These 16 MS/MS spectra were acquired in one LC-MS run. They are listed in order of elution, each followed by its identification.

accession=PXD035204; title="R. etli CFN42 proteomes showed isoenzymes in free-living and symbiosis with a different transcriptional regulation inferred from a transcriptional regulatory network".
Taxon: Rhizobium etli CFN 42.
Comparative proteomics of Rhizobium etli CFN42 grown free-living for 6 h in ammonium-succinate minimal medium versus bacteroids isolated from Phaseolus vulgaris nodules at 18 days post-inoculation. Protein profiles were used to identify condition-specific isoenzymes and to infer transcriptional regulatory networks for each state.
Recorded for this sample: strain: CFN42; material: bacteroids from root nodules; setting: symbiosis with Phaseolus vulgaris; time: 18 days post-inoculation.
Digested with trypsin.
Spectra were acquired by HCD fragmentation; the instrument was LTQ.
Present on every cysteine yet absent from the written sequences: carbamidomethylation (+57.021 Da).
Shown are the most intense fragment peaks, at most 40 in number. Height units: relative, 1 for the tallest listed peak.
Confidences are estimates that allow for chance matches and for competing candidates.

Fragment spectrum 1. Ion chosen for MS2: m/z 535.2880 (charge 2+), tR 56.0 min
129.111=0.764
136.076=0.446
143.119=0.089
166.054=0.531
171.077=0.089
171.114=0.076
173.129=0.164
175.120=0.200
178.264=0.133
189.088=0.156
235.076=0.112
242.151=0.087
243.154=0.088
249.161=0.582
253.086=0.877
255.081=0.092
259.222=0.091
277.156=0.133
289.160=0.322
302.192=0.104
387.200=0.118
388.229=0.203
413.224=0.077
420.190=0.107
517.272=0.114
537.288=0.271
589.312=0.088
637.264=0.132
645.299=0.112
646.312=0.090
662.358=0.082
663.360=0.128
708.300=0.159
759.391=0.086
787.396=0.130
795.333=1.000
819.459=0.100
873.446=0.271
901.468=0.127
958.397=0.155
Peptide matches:
1. AVAAIAADPDR: 0.90
Peak identities:
m/z 175.120: y1
m/z 387.200: y3
m/z 143.119: a2
m/z 242.151: b3
m/z 171.114: b2

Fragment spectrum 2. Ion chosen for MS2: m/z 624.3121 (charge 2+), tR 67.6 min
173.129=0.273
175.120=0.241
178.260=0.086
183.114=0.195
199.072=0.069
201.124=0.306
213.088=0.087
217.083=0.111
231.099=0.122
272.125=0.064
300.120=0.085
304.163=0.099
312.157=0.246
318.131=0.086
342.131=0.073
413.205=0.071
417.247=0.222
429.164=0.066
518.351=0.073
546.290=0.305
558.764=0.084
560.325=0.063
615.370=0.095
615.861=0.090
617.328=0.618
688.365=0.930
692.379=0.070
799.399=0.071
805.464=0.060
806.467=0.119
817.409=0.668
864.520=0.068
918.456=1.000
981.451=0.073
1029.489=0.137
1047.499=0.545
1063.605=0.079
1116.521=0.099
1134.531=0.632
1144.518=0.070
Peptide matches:
1. LSETEAAELER: 0.99
Peak identities:
m/z 918.456: y8
m/z 688.365: y6
m/z 817.409: y7
m/z 1134.531: y10
m/z 617.328: y5
m/z 1047.499: y9
m/z 201.124: b2
m/z 546.290: y4
m/z 173.129: a2
m/z 312.157: b3-H2O
m/z 175.120: y1
m/z 417.247: y3
m/z 183.114: b2-H2O
m/z 1029.489: y9-H2O
m/z 231.099: int ET
m/z 217.083: int SE
m/z 1116.521: y10-H2O
m/z 304.163: y2
m/z 213.088: int ET-H2O
m/z 318.131: int SET
m/z 300.120: int SET-H2O
m/z 558.764: y10-H2O++
m/z 799.399: y7-H2O
m/z 413.205: b4-H2O
m/z 199.072: int SE-H2O
m/z 272.125: int EAA

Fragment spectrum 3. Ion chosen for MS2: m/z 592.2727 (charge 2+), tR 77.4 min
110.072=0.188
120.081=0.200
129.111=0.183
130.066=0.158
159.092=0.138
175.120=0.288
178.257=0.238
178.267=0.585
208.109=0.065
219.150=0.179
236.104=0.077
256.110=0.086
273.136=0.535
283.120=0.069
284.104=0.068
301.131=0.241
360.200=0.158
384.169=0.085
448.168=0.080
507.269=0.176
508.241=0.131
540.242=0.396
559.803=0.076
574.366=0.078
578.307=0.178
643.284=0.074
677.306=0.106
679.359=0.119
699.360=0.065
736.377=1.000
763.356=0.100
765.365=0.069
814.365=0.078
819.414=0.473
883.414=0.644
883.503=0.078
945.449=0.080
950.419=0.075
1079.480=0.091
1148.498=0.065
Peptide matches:
1. NWM[Oxidation]GTAFGGAR: 0.99
Peak identities:
m/z 736.377: y8
m/z 883.414: y9
m/z 273.136: a2
m/z 819.414: y9-CH4SO
m/z 175.120: y1
m/z 301.131: b2
m/z 120.081: imm. F
m/z 578.307: y6
m/z 507.269: y5
m/z 360.200: y4
m/z 159.092: imm. W
m/z 679.359: y7
m/z 384.169: b3-CH4SO
m/z 448.168: b3
m/z 283.120: b2-H2O
m/z 284.104: b2-NH3

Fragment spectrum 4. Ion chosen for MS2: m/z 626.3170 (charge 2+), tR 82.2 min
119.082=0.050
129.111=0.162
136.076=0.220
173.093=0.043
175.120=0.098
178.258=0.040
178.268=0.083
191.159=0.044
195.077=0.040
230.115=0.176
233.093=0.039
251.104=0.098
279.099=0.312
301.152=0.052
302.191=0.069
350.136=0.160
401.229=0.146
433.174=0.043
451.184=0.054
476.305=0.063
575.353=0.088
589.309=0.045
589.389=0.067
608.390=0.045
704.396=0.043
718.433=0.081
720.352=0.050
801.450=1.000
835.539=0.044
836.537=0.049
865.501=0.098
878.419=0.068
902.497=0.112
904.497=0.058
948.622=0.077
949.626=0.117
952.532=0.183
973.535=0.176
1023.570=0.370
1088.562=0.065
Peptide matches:
1. YDATPESLTVR: 0.99
Peak identities:
m/z 801.450: y7
m/z 279.099: b2
m/z 136.076: imm. Y
m/z 973.535: y9
m/z 350.136: b3
m/z 401.229: y7++
m/z 902.497: y8
m/z 251.104: a2
m/z 175.120: y1
m/z 575.353: y5
m/z 1088.562: y10
m/z 451.184: b4
m/z 433.174: b4-H2O
m/z 704.396: y6
m/z 173.093: int AT

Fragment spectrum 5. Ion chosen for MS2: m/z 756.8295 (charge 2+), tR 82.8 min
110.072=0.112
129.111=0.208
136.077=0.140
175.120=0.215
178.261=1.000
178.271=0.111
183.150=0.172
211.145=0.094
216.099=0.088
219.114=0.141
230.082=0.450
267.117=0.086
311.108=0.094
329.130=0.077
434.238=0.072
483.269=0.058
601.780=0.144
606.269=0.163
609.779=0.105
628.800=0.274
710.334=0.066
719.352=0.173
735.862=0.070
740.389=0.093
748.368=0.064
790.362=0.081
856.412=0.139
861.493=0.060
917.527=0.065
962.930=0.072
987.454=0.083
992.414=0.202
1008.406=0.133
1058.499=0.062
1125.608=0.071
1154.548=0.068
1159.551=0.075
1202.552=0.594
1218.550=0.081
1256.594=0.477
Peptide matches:
1. YM[Oxidation]PLSDGSMNPER: 0.90
Peak identities:
m/z 1202.552: y11
m/z 175.120: y1
m/z 992.414: y9
m/z 601.780: y11++
m/z 136.077: imm. Y
m/z 311.108: b2
m/z 790.362: y7

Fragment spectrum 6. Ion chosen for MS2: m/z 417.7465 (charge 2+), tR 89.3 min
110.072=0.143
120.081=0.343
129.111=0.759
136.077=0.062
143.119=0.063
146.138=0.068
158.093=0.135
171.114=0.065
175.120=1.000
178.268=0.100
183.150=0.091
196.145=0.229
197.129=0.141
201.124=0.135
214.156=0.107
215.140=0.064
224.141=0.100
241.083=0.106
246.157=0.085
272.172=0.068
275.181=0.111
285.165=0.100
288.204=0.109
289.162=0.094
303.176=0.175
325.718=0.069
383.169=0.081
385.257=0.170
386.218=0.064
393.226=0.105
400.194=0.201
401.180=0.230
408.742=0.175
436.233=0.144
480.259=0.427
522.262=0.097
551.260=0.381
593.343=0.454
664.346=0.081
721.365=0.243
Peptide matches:
1. QLLSFAR: 0.95
Peak identities:
m/z 175.120: y1
m/z 593.343: y5
m/z 480.259: y4
m/z 120.081: imm. F
m/z 408.742: p-H2O++
m/z 158.093: y1-NH3
m/z 214.156: a2
m/z 393.226: y3
m/z 224.141: b2-H2O
m/z 246.157: y2

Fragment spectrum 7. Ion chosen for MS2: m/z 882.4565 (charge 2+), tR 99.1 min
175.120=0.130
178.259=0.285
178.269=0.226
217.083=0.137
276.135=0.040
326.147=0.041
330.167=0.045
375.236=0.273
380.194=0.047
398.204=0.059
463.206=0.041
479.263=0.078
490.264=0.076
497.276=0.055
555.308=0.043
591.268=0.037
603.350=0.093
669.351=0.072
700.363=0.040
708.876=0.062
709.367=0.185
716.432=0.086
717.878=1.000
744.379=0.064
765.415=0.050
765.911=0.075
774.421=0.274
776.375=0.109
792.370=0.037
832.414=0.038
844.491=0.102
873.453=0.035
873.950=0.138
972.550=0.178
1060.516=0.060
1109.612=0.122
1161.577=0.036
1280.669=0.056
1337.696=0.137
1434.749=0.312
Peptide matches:
1. TDLPGGNHQQLLDSIR: 0.99
Peak identities:
m/z 717.878: y13++
m/z 1434.749: y13
m/z 774.421: y14++
m/z 375.236: y3
m/z 709.367: y13-NH3++
m/z 972.550: y8
m/z 873.950: p-NH3++
m/z 217.083: b2
m/z 1337.696: y12
m/z 175.120: y1
m/z 1109.612: y9
m/z 844.491: y7
m/z 603.350: y5
m/z 716.432: y6
m/z 490.264: y4
m/z 765.911: y14-NH3++
m/z 669.351: y12++
m/z 708.876: y13-H2O++
m/z 1280.669: y11
m/z 765.415: y14-H2O++
m/z 330.167: b3
m/z 555.308: y9++
m/z 463.206: int PGGNH
m/z 326.147: int PGGN
m/z 591.268: int PGGNHQ
m/z 792.370: b8
m/z 1161.577: b11
m/z 873.453: p-H2O++

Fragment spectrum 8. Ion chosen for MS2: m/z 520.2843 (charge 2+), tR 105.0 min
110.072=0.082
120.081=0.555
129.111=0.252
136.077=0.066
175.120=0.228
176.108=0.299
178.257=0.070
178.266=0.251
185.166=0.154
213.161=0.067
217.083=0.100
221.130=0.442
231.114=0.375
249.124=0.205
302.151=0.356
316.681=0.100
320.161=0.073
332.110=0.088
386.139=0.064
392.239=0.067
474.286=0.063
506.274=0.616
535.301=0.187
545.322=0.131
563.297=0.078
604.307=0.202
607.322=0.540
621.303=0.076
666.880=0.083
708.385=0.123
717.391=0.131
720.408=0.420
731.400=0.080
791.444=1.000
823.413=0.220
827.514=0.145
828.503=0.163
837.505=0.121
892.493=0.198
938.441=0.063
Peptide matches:
1. FTALTPSFR: 0.99
Peak identities:
m/z 791.444: y7
m/z 506.274: y4
m/z 120.081: imm. F
m/z 607.322: y5
m/z 221.130: a2
m/z 720.408: y6
m/z 231.114: b2-H2O
m/z 302.151: b3-H2O
m/z 175.120: y1
m/z 249.124: b2
m/z 892.493: y8
m/z 320.161: b3

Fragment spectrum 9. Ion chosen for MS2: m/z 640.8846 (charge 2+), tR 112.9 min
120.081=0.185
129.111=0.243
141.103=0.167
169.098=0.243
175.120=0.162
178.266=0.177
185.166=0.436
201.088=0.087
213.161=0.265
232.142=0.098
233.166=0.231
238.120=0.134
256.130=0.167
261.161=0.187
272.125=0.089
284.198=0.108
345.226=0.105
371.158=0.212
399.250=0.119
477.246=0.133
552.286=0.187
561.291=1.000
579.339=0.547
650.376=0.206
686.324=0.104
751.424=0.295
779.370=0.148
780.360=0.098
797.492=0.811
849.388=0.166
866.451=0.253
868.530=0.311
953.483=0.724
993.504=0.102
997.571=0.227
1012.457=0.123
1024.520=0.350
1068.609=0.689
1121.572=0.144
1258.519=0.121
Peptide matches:
1. VIAEAPTTILPR: 0.90
Peak identities:
m/z 797.492: y7
m/z 1068.609: y10
m/z 185.166: a2
m/z 868.530: y8
m/z 213.161: b2
m/z 997.571: y9
m/z 175.120: y1
m/z 399.250: y7++
m/z 284.198: b3
m/z 272.125: int AEA

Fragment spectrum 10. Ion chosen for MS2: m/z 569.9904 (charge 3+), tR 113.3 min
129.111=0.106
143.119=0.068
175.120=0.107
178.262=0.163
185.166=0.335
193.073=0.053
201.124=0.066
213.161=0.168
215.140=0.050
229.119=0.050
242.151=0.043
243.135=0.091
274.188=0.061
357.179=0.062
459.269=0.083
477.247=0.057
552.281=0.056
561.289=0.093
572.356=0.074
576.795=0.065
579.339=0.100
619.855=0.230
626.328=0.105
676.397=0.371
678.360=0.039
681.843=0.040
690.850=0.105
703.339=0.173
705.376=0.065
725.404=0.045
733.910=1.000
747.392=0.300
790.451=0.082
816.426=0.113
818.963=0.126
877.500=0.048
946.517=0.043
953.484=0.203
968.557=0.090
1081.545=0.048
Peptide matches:
1. AGIDLNRPGLEIVNAR: 0.99
Peak identities:
m/z 733.910: y13++
m/z 676.397: y12++
m/z 619.855: y11++
m/z 818.963: y15++
m/z 175.120: y1
m/z 243.135: int LE
m/z 968.557: y9
m/z 459.269: y4
m/z 790.451: y14++
m/z 572.356: y5
m/z 201.124: int ID-CO
m/z 357.179: b4
m/z 229.119: int ID
m/z 215.140: int LE-CO
m/z 725.404: y13-NH3++
m/z 242.151: b3
Likely co-fragmented peptide: LVLEVAQHLGENEVR, charge 3, m/z 569.31; its peaks: b2 213.161, y2 274.188, y6 703.339, y7 816.426, y8 953.484, y9 1081.545

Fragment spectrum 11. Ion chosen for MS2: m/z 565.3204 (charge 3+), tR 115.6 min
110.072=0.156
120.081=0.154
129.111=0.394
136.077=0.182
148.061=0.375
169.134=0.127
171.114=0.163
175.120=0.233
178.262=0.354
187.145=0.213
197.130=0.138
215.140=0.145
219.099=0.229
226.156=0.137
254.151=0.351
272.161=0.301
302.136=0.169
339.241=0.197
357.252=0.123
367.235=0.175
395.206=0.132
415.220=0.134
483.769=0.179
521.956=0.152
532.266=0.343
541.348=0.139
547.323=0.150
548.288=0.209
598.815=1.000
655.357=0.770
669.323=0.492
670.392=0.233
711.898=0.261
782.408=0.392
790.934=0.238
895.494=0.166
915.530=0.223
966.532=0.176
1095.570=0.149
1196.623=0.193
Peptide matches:
1. LGTLITEAIIHHYGR: 0.99
Peak identities:
m/z 598.815: y10++
m/z 655.357: y11++
m/z 669.323: y5
m/z 782.408: y6
m/z 254.151: b3-H2O
m/z 532.266: y4
m/z 272.161: b3
m/z 711.898: y12++
m/z 790.934: y14++
m/z 175.120: y1
m/z 187.145: int TL-CO
m/z 548.288: y9++
m/z 1196.623: y10
m/z 136.077: imm. Y
m/z 483.769: y8++
m/z 966.532: y8
m/z 367.235: b4-H2O
m/z 302.136: int TEA
m/z 895.494: y7
m/z 171.114: b2
m/z 110.072: imm. H
m/z 1095.570: y9
m/z 215.140: int TL
m/z 197.130: int TL-H2O
m/z 415.220: int ITEA
m/z 395.206: y3

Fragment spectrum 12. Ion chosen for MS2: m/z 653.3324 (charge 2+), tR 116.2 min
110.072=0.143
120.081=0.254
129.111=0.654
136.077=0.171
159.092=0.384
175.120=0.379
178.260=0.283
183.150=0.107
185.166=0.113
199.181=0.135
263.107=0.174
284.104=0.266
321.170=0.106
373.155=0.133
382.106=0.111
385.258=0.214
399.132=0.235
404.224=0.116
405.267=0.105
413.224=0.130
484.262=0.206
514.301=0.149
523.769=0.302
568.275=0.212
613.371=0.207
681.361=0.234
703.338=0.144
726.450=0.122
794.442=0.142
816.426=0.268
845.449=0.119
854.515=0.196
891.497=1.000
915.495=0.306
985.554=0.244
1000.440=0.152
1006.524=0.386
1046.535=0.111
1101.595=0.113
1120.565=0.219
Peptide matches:
1. GM[Oxidation]SVVIADLGGDR: 0.90
Peak identities:
m/z 175.120: y1
m/z 915.495: y9
m/z 816.426: y8
m/z 703.338: y7
m/z 373.155: b4-H2O
m/z 1101.595: y11

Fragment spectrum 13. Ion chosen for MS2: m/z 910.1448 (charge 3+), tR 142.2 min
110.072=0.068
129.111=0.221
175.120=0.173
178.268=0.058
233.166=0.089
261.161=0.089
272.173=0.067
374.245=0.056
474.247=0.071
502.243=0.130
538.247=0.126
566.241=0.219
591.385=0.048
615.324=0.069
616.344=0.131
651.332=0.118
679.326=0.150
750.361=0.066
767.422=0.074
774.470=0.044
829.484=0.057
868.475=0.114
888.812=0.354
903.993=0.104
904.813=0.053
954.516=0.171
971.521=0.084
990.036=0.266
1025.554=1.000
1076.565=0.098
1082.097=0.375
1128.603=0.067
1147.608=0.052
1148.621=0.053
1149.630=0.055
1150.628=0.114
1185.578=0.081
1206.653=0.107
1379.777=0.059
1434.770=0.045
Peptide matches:
1. [Gln->pyro-Glu]-QVAM[Oxidation]HIAATAPLAIRPEEVDAAVAER: 0.90
Peak identities:
m/z 1025.554: y20++
m/z 1082.097: y21++
m/z 888.812: p-CH4SO+++
m/z 990.036: y19++
m/z 566.241: b5
m/z 175.120: y1
m/z 954.516: y18++
m/z 679.326: b6
m/z 616.344: y6
m/z 502.243: b5-CH4SO
m/z 538.247: a5
m/z 651.332: a6
m/z 868.475: y16++
m/z 1150.628: y22++
m/z 903.993: y17++
m/z 1185.578: y11
m/z 615.324: b6-CH4SO
m/z 110.072: imm. H
m/z 750.361: b7

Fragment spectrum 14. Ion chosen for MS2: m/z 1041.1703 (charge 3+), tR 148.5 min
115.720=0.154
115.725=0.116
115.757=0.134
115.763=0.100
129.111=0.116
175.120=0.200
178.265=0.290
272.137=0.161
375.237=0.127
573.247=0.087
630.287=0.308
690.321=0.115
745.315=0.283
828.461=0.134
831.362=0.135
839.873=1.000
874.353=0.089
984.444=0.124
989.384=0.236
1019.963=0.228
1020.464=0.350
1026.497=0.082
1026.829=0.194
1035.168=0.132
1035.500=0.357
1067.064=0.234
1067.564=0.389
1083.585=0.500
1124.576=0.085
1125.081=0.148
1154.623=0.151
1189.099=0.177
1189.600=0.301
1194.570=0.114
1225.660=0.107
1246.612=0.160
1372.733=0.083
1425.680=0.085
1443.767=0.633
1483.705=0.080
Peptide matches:
1. RDATADDEDRFSAIDAFAAPGTPLNESLR: 0.99
Peak identities:
m/z 839.873: b15++
m/z 1443.767: y14
m/z 1083.585: y10
m/z 1067.564: y20++ 13C
m/z 1035.500: p-NH3+++
m/z 1020.464: b19++ 13C
m/z 630.287: b6
m/z 1189.600: y22++ 13C
m/z 745.315: b7
m/z 989.384: b9
m/z 1067.064: y20++
m/z 1019.963: b19++
m/z 175.120: y1
m/z 1189.099: y22++
m/z 272.137: b2
m/z 1246.612: y23++
m/z 1154.623: y11
m/z 1125.081: y21++ 13C
m/z 831.362: b15-NH3++
m/z 828.461: y7
m/z 1035.168: p-H2O+++
m/z 375.237: y3
m/z 984.444: b18++
m/z 1225.660: y12
m/z 874.353: b8
m/z 573.247: b10++
m/z 1124.576: y21++
m/z 1425.680: y27++
m/z 1372.733: y13

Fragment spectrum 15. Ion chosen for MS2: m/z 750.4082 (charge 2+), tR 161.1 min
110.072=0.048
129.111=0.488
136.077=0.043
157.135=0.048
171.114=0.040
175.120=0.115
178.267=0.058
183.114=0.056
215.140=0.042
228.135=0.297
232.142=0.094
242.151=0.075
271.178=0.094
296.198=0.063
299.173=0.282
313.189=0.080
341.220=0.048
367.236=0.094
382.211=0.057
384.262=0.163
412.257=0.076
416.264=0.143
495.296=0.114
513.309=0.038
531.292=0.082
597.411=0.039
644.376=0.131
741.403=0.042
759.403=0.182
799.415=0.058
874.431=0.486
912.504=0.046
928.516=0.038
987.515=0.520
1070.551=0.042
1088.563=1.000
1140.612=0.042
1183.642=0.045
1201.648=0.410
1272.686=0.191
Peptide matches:
1. AGVALTLDDLDALGR: 0.99
Peak identities:
m/z 1088.563: y10
m/z 987.515: y9
m/z 874.431: y8
m/z 1201.648: y11
m/z 228.135: b3
m/z 299.173: b4
m/z 1272.686: y12
m/z 759.403: y7
m/z 384.262: a5
m/z 416.264: y4
m/z 644.376: y6
m/z 175.120: y1
m/z 495.296: b6-H2O
m/z 271.178: a4
m/z 232.142: y2
m/z 531.292: y5
m/z 412.257: b5
m/z 242.151: int ALG
m/z 341.220: int GVAL
m/z 1183.642: y11-H2O
m/z 215.140: int LT
m/z 1070.551: y10-H2O
m/z 171.114: int VA
m/z 513.309: b6

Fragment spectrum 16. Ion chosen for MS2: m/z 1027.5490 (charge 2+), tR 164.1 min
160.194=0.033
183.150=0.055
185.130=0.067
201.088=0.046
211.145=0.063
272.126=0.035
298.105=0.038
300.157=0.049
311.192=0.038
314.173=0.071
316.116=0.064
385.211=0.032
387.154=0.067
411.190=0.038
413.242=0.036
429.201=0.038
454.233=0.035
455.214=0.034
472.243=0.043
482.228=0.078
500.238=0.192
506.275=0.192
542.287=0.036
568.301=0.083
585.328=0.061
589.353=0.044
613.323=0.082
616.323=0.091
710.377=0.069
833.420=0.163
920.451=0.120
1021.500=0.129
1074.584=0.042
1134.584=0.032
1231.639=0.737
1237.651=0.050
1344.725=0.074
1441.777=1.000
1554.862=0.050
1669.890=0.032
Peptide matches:
1. LAEADLPLPLTSPTEPSFR: 0.99
Peak identities:
m/z 1441.777: y13
m/z 1231.639: y11
m/z 500.238: b5
m/z 506.275: y4
m/z 833.420: y7
m/z 1021.500: y9
m/z 920.451: y8
m/z 616.323: y11++
m/z 613.323: b6
m/z 482.228: b5-H2O
m/z 1344.725: y12
m/z 314.173: b3
m/z 710.377: b7
m/z 185.130: b2
m/z 387.154: int AEAD
m/z 316.116: int EAD
m/z 211.145: int LP
m/z 585.328: a6
m/z 183.150: int LP-CO
m/z 1554.862: y14
m/z 300.157: int ADL
m/z 201.088: int AE
m/z 472.243: a5
m/z 429.201: int EADL
m/z 298.105: int EAD-H2O
m/z 272.126: int AEA
m/z 385.211: b4
m/z 1134.584: y10
m/z 1669.890: y15